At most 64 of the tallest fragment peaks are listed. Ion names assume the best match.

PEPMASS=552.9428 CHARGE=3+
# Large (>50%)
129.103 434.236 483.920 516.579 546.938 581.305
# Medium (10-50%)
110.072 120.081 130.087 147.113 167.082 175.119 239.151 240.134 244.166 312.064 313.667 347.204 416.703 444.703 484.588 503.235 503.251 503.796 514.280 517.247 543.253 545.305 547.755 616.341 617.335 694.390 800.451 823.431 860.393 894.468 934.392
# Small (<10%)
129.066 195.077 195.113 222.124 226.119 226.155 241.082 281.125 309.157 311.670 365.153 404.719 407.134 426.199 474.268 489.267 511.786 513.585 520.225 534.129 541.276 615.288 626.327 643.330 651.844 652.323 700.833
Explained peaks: y1 (175.12), y3 (347.20), y4 (434.24), y5 (581.31), y6 (694.39), y7 (823.43), y8 (894.47), y9^2 (511.79), y11^2 (617.34), y12^2 (700.83), y12-H3PO4^2 (651.84), b2-H2O (239.15), b2-NH3 (240.13), b2-H2O^2 (120.08), b3-NH3 (407.13), precursor-H2O^3 (546.94)
Best candidate: QKS[Phospho]PNKAELFSTAR, probability 99%
Chemical formula: C68H114N21O25P | Monoisotopic mass: 1655.8032 Da | Backbone bonds with an ion: 10 of 13 | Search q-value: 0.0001 | Taxon: Mus musculus | Neutral mass: 1655.807 Da | Stretches of unproven order: Q1-K2, P4-N5, T12-A13

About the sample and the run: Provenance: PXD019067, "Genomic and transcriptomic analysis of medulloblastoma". Taxonomy: Mus musculus. Sample conditions: material: cerebellar neural progenitor cells (primary culture); extract: phosphopeptides. The sample was digested using trypsin. The instrument was LTQ Orbitrap Elite.